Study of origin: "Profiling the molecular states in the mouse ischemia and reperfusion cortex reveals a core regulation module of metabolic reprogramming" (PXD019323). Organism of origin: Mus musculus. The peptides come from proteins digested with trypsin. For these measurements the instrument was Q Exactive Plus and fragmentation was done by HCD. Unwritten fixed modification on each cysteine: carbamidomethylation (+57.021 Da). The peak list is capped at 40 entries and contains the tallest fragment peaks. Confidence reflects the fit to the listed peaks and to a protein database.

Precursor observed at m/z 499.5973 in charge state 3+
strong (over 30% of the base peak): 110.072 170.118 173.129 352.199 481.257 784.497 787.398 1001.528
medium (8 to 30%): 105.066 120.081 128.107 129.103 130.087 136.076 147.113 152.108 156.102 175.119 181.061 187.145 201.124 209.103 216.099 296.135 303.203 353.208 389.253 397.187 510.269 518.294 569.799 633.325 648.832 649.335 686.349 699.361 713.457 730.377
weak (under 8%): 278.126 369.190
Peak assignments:
- 175.119: y1 +R
- 389.253: y3 +TL
- 518.294: y4 +E
- 633.325: y5 +D
- 730.377: y6 +P
- 787.398: y7 +G
- 1001.528: y8 +K(hib)
- 569.799: y9²⁺ +H
- 648.832: y11²⁺ +SA
- 699.361: y12²⁺ +T
- 201.124: b2 +VT
- 173.129: a2
- 209.103: int. AH
- 278.126: int. SAH-H2O
- 296.135: int. SAH
- 352.199: int. HK(hib)
- 397.187: int. TSAH
- 510.269: int. SAHK(hib)
- 110.072: imm(H)
- 649.335: y11²⁺ 13C
Proposed sequence: VTSAHK(hib)GPDETLR
Assignment confidence: high
Modifications: hydroxyisobutyrylation on K6
Chemical formula: C63H105N19O23
Error: +4.7 ppm
Cleavages seen: 10 of 12
From protein: Bifunctional phosphoribosylaminoimidazole carboxylase/phosphoribosylaminoimidazole succinocarboxamide synthetase (Paics, Q9DCL9)
Residues: 299-311
Order not shown by the fragments: S3-A4, T11-L12